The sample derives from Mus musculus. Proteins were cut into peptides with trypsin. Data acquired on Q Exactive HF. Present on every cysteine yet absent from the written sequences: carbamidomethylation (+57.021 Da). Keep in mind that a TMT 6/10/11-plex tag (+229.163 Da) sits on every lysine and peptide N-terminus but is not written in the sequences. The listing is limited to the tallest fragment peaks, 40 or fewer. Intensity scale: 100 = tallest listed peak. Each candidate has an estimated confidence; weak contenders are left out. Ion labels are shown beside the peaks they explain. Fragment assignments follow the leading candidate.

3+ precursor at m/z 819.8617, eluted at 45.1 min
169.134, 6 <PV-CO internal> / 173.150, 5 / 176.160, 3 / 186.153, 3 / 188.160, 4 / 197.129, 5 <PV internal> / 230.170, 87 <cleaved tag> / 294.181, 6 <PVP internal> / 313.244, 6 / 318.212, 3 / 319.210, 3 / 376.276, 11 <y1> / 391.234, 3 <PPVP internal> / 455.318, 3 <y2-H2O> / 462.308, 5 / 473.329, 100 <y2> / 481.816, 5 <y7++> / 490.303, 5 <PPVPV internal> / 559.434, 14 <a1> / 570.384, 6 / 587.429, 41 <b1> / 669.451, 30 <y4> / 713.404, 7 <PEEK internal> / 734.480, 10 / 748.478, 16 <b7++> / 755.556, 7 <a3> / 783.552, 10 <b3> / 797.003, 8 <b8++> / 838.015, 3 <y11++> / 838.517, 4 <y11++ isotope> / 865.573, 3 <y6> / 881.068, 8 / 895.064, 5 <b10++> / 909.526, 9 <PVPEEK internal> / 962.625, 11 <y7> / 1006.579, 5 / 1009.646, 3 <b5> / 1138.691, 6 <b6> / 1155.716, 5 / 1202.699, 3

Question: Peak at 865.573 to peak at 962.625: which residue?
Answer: Gap of 97.052 observed, consistent with residue mass 97.053 for proline (P).

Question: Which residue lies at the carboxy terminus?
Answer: K, lysine.

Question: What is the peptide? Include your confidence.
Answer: KPVPEEKPPVPVPK - high, 99%

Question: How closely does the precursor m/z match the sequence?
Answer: Referenced to the computed m/z of 819.8587, the error is +3.7 ppm.

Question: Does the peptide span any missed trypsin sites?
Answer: None present.

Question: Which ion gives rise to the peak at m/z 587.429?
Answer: m/z 587.429 is labelled b1, which refers to the first residue (K), charge 1+.